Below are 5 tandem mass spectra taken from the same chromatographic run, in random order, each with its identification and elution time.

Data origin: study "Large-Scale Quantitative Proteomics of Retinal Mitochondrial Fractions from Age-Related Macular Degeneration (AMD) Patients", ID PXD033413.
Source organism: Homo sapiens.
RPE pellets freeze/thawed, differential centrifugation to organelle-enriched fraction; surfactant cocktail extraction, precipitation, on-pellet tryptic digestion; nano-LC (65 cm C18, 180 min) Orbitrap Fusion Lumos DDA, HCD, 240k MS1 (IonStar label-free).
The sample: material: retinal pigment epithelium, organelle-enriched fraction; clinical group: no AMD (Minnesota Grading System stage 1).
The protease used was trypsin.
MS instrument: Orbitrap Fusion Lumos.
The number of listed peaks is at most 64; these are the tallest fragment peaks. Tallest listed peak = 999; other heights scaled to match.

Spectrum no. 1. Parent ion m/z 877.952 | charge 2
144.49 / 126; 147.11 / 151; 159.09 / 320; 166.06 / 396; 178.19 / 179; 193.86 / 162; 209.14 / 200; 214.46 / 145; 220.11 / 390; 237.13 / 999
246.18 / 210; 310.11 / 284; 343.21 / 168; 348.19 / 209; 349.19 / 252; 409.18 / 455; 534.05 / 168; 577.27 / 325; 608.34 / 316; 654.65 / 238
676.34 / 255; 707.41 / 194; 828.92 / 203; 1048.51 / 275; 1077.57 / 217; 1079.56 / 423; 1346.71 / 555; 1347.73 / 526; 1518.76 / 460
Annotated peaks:
147.11	y1 +K
246.18	y2 +V
608.34	y5 +SQF
707.41	y6 +V
1079.56	y8 +WW
1346.71	y11 +PAV
1518.76	y13 +GD
237.13	b2 +VH
409.18	b4 +GD
577.27	b6 +PA
676.34	b7 +V
1048.51	b9 +WW
209.14	a2
310.11	int(HGD)
159.09	immonium W
Proposed peptides:
1. VHGDPAVWWVSQFVK [almost certain, 99%]
tR = 129.0 min

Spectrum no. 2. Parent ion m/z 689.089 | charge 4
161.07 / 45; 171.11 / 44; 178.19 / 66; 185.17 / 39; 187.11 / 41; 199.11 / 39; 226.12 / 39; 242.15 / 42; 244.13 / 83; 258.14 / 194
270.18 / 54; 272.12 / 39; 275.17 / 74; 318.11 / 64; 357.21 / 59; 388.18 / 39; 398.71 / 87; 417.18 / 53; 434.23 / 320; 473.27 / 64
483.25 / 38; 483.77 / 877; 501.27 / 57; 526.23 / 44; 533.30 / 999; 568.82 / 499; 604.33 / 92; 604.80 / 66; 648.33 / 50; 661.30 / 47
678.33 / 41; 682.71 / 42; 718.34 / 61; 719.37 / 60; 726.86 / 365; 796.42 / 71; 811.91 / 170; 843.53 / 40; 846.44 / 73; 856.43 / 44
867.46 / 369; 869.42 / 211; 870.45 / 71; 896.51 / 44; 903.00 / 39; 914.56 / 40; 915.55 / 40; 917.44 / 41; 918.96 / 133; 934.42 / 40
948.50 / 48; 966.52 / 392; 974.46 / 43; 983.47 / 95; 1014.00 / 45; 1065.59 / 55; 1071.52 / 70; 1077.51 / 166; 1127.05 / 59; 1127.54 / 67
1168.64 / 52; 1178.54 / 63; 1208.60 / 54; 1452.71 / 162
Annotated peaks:
275.17	y2 +QK
648.33	y5 +EMI
719.37	y6 +A
856.43	y7 +H
1071.52	y9 +NT
1208.60	y10 +H
604.80	y10^2
678.33	y11^2 +F
1452.71	y12 +P
726.86	y12^2
811.91	y14^2 +GL
869.42	y15^2 +D
918.96	y16^2 +V
983.47	y17^2 +E
1077.51	y19^2 +GM
1127.05	y20^2 +V
870.45	y24^3
244.13	b3 +SGV
388.18	b5 +SG
501.27	b6 +I
917.44	b10
258.14	y2-NH3
718.34	y12-NH3^2
974.46	y17-H2O^2
226.12	b3-H2O
483.25	b6-H2O
473.27	a6
270.18	int(GIV)
272.12	int(VDG)
318.11	int(GME)
357.21	int(VSGI)
417.18	int(VGME)
Proposed peptides:
1. SGVSGIVGMEVDGLPFHNTHAEMIQK [almost certain, 99%]
tR = 97.5 min

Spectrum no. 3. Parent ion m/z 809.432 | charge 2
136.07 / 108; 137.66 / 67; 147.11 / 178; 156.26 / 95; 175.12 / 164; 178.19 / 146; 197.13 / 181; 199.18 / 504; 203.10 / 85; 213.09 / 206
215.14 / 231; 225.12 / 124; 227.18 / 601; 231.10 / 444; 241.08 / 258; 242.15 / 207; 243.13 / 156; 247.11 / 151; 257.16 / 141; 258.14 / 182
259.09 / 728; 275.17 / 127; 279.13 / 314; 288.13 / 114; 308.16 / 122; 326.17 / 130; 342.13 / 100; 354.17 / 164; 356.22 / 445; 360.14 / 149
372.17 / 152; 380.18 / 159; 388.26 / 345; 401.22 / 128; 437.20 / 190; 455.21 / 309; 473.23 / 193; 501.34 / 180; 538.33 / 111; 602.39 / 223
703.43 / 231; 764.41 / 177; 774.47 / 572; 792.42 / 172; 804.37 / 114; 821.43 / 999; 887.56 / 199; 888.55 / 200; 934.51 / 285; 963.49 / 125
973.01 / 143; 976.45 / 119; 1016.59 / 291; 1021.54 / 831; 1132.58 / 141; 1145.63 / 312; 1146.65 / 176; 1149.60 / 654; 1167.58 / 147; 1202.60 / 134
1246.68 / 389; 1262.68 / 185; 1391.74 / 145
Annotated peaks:
147.11	y1 +K
275.17	y2 +Q
388.26	y3 +L
501.34	y4 +I
602.39	y5 +T
703.43	y6 +T
774.47	y7 +A
887.56	y8 +L
1016.59	y9 +E
1145.63	y10 +E
1246.68	y11 +T
259.09	b2 +EE
372.17	b3 +L
473.23	b4 +T
257.16	y2-H2O
258.14	y2-NH3
241.08	b2-H2O
354.17	b3-H2O
455.21	b4-H2O
231.10	a2
342.13	int(TEE-H2O)
360.14	int(TEE)
888.55	y8 M+1
Proposed peptides:
1. EELTEELATTILQK [almost certain, 99%]
Further peaks fit a co-eluting peptide: LLELQSIGTNNFLR/2 at m/z 809.45, with y1 175.12, b2 227.18, b3 356.22, y7 821.43, y8 934.51, y9 1021.54, y10 1149.60, y11 1262.68
tR = 117.5 min

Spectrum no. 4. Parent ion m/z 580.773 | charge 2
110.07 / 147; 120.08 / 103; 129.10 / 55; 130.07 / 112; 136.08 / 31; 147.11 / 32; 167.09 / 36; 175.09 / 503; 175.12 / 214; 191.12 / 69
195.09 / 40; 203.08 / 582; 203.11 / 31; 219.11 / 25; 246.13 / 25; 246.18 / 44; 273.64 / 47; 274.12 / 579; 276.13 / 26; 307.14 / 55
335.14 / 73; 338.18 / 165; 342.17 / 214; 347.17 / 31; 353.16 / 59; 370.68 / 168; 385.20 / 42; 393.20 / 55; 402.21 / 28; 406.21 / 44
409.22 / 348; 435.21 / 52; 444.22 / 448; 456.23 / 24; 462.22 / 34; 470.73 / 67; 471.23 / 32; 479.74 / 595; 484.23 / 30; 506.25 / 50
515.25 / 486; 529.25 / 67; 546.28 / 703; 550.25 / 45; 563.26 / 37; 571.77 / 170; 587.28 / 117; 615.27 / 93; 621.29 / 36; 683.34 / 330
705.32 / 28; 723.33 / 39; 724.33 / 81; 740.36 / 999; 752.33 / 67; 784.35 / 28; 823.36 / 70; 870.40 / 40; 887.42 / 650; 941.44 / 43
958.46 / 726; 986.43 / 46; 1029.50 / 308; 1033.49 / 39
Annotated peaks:
175.12	y1 +R
338.18	y2 +Y
409.22	y3 +A
546.28	y4 +H
683.34	y5 +H
342.17	y5^2
740.36	y6 +G
370.68	y6^2
887.42	y7 +F
444.22	y7^2
958.46	y8 +A
479.74	y8^2
1029.50	y9 +A
515.25	y9^2
203.08	b2 +MA
274.12	b3 +A
615.27	b6 +FGH
752.33	b7 +H
823.36	b8 +A
986.43	b9 +Y
529.25	y4-NH3
723.33	y6-NH3
870.40	y7-NH3
941.44	y8-NH3
471.23	y8-NH3^2
175.09	a2
246.13	a3
587.28	a6
724.33	a7
571.77	precursor-H2O^2
167.09	int(GH-CO)
191.12	int(AF-CO)
195.09	int(GH)
219.11	int(AF)
276.13	int(AFG)
347.17	int(AAFG)
110.07	immonium H
120.08	immonium F
136.08	immonium Y
Proposed peptides:
1. MAAFGHHAYR [almost certain, 99%]
tR = 24.9 min

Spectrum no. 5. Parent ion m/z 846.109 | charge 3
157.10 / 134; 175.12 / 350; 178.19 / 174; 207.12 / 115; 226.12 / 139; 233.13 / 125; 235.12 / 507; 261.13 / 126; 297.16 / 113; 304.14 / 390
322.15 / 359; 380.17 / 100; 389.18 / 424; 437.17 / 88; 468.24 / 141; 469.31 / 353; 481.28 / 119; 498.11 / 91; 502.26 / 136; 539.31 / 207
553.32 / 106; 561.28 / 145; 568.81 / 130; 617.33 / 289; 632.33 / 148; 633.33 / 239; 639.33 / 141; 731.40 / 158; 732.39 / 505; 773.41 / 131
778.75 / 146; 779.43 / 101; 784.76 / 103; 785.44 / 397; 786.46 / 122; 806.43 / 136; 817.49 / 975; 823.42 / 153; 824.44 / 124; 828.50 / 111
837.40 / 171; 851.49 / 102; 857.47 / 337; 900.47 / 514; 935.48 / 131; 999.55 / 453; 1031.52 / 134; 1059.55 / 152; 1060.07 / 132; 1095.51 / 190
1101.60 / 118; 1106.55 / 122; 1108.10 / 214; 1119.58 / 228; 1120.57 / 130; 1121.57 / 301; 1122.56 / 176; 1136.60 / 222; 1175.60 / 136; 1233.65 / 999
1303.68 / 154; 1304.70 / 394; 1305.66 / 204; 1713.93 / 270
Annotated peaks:
175.12	y1 +R
539.31	y5
785.44	y7 +FV
900.47	y8 +D
999.55	y9 +V
1136.60	y10 +H
568.81	y10^2
1233.65	y11 +P
617.33	y11^2
1304.70	y12 +A
1713.93	y16
857.47	y16^2
1059.55	y19^2 +YQL
1108.10	y20^2 +P
784.76	y21^3 +H
322.15	b3 +SPH
823.42	b7
1119.58	b10 +PQA
1303.68	b12 +LA
233.13	y4-NH3^2
304.14	b3-H2O
1031.52	b9-NH3
157.10	a2
207.12	int(PH-CO)
226.12	int(PQ)
235.12	int(PH)
261.13	int(PY)
297.16	int(PQA)
389.18	int(PYQ)
481.28	int(PQALA)
Proposed peptides:
1. SPHPYQLPQALAPHVDFVGGLHR [almost certain, 99%]
tR = 85.3 min